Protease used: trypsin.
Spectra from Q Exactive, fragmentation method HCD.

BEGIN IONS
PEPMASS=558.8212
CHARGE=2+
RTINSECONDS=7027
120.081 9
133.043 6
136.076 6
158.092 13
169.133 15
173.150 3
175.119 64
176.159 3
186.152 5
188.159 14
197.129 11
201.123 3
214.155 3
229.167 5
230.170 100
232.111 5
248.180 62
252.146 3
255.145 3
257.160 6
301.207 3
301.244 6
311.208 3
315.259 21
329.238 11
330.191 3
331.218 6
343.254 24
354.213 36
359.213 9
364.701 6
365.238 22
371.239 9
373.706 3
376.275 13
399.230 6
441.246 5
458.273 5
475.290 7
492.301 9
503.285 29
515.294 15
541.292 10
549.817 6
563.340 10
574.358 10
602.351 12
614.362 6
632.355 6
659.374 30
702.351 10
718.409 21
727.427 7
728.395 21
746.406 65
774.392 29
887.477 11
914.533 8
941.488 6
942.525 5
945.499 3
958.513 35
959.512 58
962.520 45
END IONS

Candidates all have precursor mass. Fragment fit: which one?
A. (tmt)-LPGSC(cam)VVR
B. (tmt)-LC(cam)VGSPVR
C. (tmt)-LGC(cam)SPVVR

Candidate B, (tmt)-LC(cam)VGSPVR. Matched b and y ion counts: 4 for A, 12 for B and 4 for C.

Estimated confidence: near certain, 99%
Annotated peaks:
175.119	y(1)
371.239	y(3)
458.273	y(4)
515.294	y(5)
614.362	y(6)
774.392	y(7)
343.254	b(1)
503.285	b(2)
602.351	b(3)
659.374	b(4)
746.406	b(5)
942.525	b(7)
158.092	y(1)-NH3
257.160	y(2)-NH3
354.213	y(3)-NH3
441.246	y(4)-NH3
728.395	b(5)-H2O
315.259	a(1)
475.290	a(2)
574.358	a(3)
718.409	a(5)
914.533	a(7)
549.817	prec-H2O^2
169.133	int. PV-CO
197.129	int. PV
133.043	immonium C(cam)
230.170	intact tag